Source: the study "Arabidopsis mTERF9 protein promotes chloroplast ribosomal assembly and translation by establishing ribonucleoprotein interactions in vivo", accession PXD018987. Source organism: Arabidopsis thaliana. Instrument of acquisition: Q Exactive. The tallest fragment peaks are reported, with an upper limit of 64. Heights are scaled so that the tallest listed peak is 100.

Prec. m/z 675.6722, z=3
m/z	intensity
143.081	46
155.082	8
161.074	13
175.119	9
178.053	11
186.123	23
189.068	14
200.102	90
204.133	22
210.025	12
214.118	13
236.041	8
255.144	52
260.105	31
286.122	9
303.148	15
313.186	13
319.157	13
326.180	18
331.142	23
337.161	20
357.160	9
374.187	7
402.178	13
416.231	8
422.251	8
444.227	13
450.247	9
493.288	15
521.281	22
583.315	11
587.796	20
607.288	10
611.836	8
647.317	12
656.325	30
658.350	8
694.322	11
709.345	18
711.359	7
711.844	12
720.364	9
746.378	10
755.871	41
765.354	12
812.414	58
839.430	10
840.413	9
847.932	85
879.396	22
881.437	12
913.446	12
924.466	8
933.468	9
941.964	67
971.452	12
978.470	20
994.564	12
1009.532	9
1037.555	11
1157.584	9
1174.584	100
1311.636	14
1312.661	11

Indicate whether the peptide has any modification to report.
Yes. To be listed: carbamidomethylation on C16.

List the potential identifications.
AAGMALAQHPVVNASC(+57.02)KDGK 0.99

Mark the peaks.
143.081	b2
161.074	internal GM-CO
186.123	y2-H2O
189.068	internal GM
200.102	b3
204.133	y2
214.118	internal VN
260.105	internal AGM
303.148	a4
313.186	internal LAQ
319.157	y3
331.142	b4
337.161	internal AQH
374.187	a5
402.178	b5
450.247	internal LAQH
587.796	y11^2+
607.288	y5
647.317	y12-H2O^2+
656.325	y12^2+
694.322	y6
711.844	y13-NH3^2+
755.871	y14^2+
765.354	y7
812.414	y15^2+
847.932	y16^2+
879.396	y8
913.446	y17^2+
941.964	y18^2+
978.470	y9
1174.584	y11
1311.636	y12

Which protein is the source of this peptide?
Dihydrolipoyllysine-residue acetyltransferase component 4 of pyruvate dehydrogenase complex, chloroplastic (LTA2, Q9SQI8), residues 316 to 335.

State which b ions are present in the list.
b2, b3, b4 and b5.

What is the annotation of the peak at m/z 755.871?
The m/z 755.871 peak is y14^2+, meaning the last 14 residues (AQHPVVNASCKDGK), charge 2+.

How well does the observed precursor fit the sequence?
Calculation gives m/z 675.6717, hence an error of +0.8 ppm.